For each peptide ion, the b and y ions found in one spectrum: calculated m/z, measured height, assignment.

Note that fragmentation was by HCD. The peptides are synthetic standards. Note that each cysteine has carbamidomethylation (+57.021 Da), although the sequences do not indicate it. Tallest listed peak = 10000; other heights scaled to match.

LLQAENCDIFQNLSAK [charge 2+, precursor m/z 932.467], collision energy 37
147.113 | 4465 y1
218.150 | 3271 y2
227.175 | 6685 b2
305.182 | 7881 y3
355.234 | 5391 b3
418.266 | 4062 y4
426.271 | 2103 b4
532.309 | 8311 y5
660.367 | 6421 y6
807.436 | 10000 y7
1035.547 | 6572 y9
1195.578 | 2203 y10
1309.620 | 2125 y11
1509.700 | 2428 y13

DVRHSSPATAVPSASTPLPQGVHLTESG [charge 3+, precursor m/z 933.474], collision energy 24
476.236 | 1384 b9²⁺
511.754 | 9956 b10²⁺
512.757 | 1459 y10²⁺
561.289 | 10000 b11²⁺
609.815 | 609 b12²⁺
617.825 | 1573 y12²⁺
643.305 | 784 y6
668.349 | 834 y13²⁺
682.327 | 745 b6
688.849 | 701 b14²⁺
732.365 | 844 b15²⁺
782.889 | 1671 b16²⁺
839.426 | 8120 y17²⁺
887.958 | 1659 b18²⁺
888.960 | 478 y18²⁺
1022.501 | 1473 b10
1024.506 | 3813 y10
1121.570 | 9180 b11
1234.643 | 6450 y12
1422.722 | 947 y14
1677.844 | 4407 y17

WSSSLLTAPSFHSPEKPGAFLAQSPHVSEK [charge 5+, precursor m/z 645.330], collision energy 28
147.113 | 3521 y1
274.119 | 4246 b2
348.687 | 1522 y6²⁺
363.187 | 4004 y3
456.233 | 1057 y8²⁺
462.256 | 1960 y4
489.925 | 3481 y14³⁺
548.293 | 1604 y10²⁺
561.267 | 1613 b5
599.315 | 2502 y5
618.312 | 2622 b17³⁺
637.320 | 3030 b18³⁺
674.351 | 1094 b6
685.857 | 1832 y13²⁺
696.367 | 5674 y6
701.344 | 1250 b13²⁺
734.383 | 6616 y14²⁺
775.398 | 1243 b7
783.400 | 5249 y7
793.069 | 10000 y22³⁺
798.431 | 2617 y15²⁺
814.391 | 1310 b15²⁺
816.748 | 2959 y23³⁺
846.436 | 1392 b8
850.431 | 6074 y24³⁺
862.952 | 1345 y16²⁺
875.443 | 2585 b25³⁺
878.439 | 2188 b16²⁺
888.126 | 2546 y25³⁺
911.458 | 7500 y8
911.478 | 7500 y17²⁺
954.994 | 3015 y18²⁺
982.495 | 5122 y9
1023.524 | 1648 y19²⁺
1095.579 | 1515 y10
1467.759 | 1456 y14

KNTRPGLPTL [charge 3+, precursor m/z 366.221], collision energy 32
132.102 | 10000 y1
233.150 | 1019 y2
299.177 | 544 b5²⁺
327.688 | 1992 b6²⁺
330.202 | 348 y3
384.230 | 9526 b7²⁺
432.756 | 1181 b8²⁺
483.280 | 909 b9²⁺
500.294 | 1039 b4
597.347 | 501 b5
654.368 | 2092 b6
767.452 | 7300 b7

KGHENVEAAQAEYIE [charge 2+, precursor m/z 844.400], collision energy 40
148.060 | 3242 y1
186.124 | 1129 b2
261.145 | 5166 y2
323.183 | 1958 b3
397.693 | 4263 b7²⁺
424.208 | 1615 y3
433.212 | 10000 b8²⁺
452.225 | 2810 b4
468.730 | 9658 b9²⁺
532.760 | 6406 b10²⁺
566.268 | 1631 b5
568.278 | 2233 b11²⁺
665.337 | 3469 b6
794.379 | 4158 b7
865.416 | 6626 b8
936.453 | 8750 b9
1064.512 | 2939 b10
1135.549 | 1702 b11
1264.592 | 1920 b12

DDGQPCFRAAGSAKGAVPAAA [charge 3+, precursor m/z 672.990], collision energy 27
161.092 | 2465 y2
231.061 | 2766 b2
232.129 | 157 y3
288.083 | 884 b3
329.182 | 3345 y4
416.141 | 2727 b4
428.250 | 191 y5
556.309 | 248 y7
599.339 | 197 y14²⁺
672.873 | 10000 y15²⁺
795.360 | 581 b16²⁺
801.414 | 9497 y17²⁺
844.894 | 1772 b17²⁺
865.444 | 407 y18²⁺
893.954 | 1124 y19²⁺
899.495 | 383 y11
928.939 | 3306 b19²⁺
964.458 | 842 b20²⁺
1118.468 | 288 b10
1333.559 | 258 b13

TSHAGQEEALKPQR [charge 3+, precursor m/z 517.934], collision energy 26
175.119 | 762 y1
189.087 | 558 b2
303.178 | 1626 y2
326.146 | 2315 b3
356.727 | 1307 y6²⁺
397.183 | 1614 b4
400.230 | 4167 y3
421.248 | 1396 y7²⁺
512.738 | 1351 b10²⁺
528.325 | 1148 y4
578.309 | 6259 y10²⁺
613.828 | 10000 y11²⁺
641.409 | 852 y5
682.357 | 2751 y12²⁺
689.341 | 1112 b13²⁺
1024.469 | 1300 b10

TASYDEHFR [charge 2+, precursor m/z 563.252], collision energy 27
173.092 | 4463 b2
175.119 | 560 y1
260.124 | 1100 b3
322.187 | 1002 y2
352.162 | 241 y5²⁺
433.693 | 1169 y6²⁺
459.246 | 1240 y3
477.209 | 8286 y7²⁺
512.728 | 2418 y8²⁺
538.214 | 91 b5
588.289 | 1527 y4
703.316 | 3579 y5
804.316 | 278 b7
866.379 | 3269 y6
951.384 | 147 b8
953.411 | 10000 y7
1024.448 | 630 y8

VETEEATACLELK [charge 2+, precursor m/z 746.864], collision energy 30
147.113 | 2382 y1
229.118 | 10000 b2
260.197 | 2444 y2
330.166 | 1880 b3
389.239 | 1285 y3
459.209 | 697 b4
502.324 | 1458 y4
588.251 | 235 b5
662.354 | 3091 y5
733.391 | 4285 y6
834.439 | 7036 y7
905.476 | 7534 y8
1034.519 | 6973 y9
1163.561 | 2893 y10
1264.609 | 5420 y11
1393.651 | 720 y12

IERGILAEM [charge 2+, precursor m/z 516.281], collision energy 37
150.058 | 10000 y1
243.134 | 332 b2
279.101 | 386 y2
399.235 | 1213 b3
456.257 | 1100 b4
569.341 | 5107 b5
682.425 | 7207 b6
753.462 | 9346 b7
789.429 | 464 y7
882.504 | 6553 b8
918.471 | 602 y8

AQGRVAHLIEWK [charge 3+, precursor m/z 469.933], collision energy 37
147.113 | 3445 y1
200.103 | 952 b2
207.116 | 140 b4²⁺
256.651 | 134 b5²⁺
292.169 | 131 b6²⁺
333.192 | 7144 y2
360.699 | 10000 b7²⁺
413.226 | 1595 b4
417.241 | 4863 b8²⁺
462.235 | 1627 y3
473.783 | 734 b9²⁺
498.287 | 69 y8²⁺
512.294 | 1556 b5
538.304 | 876 b10²⁺
575.319 | 2242 y4
583.331 | 6519 b6
604.849 | 621 y10²⁺
631.344 | 100 b11²⁺
668.878 | 225 y11²⁺
688.403 | 1261 y5
720.390 | 6245 b7
825.462 | 224 y6
833.474 | 1065 b8
896.499 | 191 y7
946.558 | 154 b9
1075.601 | 435 b10

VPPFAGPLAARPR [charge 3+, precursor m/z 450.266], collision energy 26
175.119 | 55 y1
197.128 | 807 b2
272.172 | 71 y2
294.181 | 21 b3
390.746 | 64 y7²⁺
419.256 | 274 y8²⁺
441.250 | 15 b4
454.775 | 682 y9²⁺
499.310 | 44 y4
512.287 | 13 b5
528.309 | 866 y10²⁺
570.347 | 46 y5
576.835 | 10000 y11²⁺
625.362 | 419 y12²⁺
780.484 | 67 y7
837.505 | 56 y8
908.542 | 83 y9

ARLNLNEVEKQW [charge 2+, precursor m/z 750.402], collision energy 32
205.097 | 855 y1
228.146 | 272 b2
333.156 | 1882 y2
341.230 | 170 b3
341.703 | 226 b6²⁺
406.225 | 831 b7²⁺
455.272 | 440 b4
455.759 | 145 b8²⁺
461.251 | 1385 y3
568.357 | 797 b5
584.328 | 283 b10²⁺
590.293 | 502 y4
648.357 | 9209 b11²⁺
682.399 | 1116 b6
689.362 | 175 y5
811.442 | 5596 b7
910.510 | 4863 b8
932.447 | 206 y7
1039.553 | 10000 b9
1167.648 | 9546 b10
1295.707 | 264 b11